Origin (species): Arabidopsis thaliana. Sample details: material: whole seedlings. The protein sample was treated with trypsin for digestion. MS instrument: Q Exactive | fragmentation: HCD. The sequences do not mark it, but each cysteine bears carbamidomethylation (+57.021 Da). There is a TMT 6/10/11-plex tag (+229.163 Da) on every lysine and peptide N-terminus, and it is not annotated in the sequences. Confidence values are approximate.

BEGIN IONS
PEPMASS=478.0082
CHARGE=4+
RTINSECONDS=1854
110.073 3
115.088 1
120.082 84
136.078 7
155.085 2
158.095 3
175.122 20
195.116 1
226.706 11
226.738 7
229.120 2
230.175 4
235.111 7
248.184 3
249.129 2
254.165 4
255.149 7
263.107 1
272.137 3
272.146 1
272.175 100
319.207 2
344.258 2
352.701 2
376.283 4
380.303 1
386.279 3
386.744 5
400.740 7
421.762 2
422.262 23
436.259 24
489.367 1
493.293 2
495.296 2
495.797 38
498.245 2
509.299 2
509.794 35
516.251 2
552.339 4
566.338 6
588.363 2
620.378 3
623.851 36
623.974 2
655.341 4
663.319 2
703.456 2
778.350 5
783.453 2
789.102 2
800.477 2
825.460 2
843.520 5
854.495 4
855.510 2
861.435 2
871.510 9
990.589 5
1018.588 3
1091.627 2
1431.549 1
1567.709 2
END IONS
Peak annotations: 272.175 -> y2 | 120.082 -> imm(F) | 623.851 -> b9^2+ | 509.794 -> b7^2+ | 436.259 -> b6^2+ | 175.122 -> y1 | 871.510 -> b6 | 400.740 -> b5^2+ | 255.149 -> y2-NH3 | 235.111 -> internal YA | 136.078 -> imm(Y) | 566.338 -> b8^2+ | 990.589 -> a7 | 778.350 -> y6 | 843.520 -> a6 | 230.175 -> whole tag | 254.165 -> y2-H2O | 386.279 -> b1 | 1018.588 -> b7 | 620.378 -> b4-NH3 | 158.095 -> y1-NH3 | 800.477 -> b5 | 663.319 -> y5 | 783.453 -> b5-NH3 | 229.120 -> internal LD | 516.251 -> y4 | 319.207 -> b4^2+ | 498.245 -> y4-H2O | 155.085 -> internal PG | 263.107 -> internal DF | 195.116 -> internal PP
Sequences that fit:
1. RPPGYAFLDFEDPR 99%
Mods: only the fixed ones | Formula: C86[13C]4H130N21[15N]O24 | Monoisotopic mass: 1907.9733 Da | Bonds covered: 10 of 13